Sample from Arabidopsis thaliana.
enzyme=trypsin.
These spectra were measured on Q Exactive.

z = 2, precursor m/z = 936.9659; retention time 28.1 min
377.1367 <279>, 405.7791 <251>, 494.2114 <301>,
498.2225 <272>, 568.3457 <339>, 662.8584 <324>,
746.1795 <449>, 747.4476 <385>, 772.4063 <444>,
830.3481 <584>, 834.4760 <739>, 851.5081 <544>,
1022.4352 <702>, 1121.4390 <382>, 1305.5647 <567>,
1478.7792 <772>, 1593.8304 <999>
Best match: QLKPTPVSPDGSTAVDSSS
Assignment confidence: 90%
Chemical formula: C78H129N21O32 | Matched intensity: 68% | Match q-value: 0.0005 | Order not shown by the fragments: Q1-T5, P6-S8, P9-A14
Fragment ions: {"b16+": 1593.8304, "b15+": 1478.7792, "b8-NH3+": 834.4760, "y11+": 1022.4352, "y14+": 1305.5647, "b8+": 851.5081, "b7-NH3+": 747.4476, "b5+": 568.3457, "y5+": 494.2114, "y4-H2O+": 377.1367}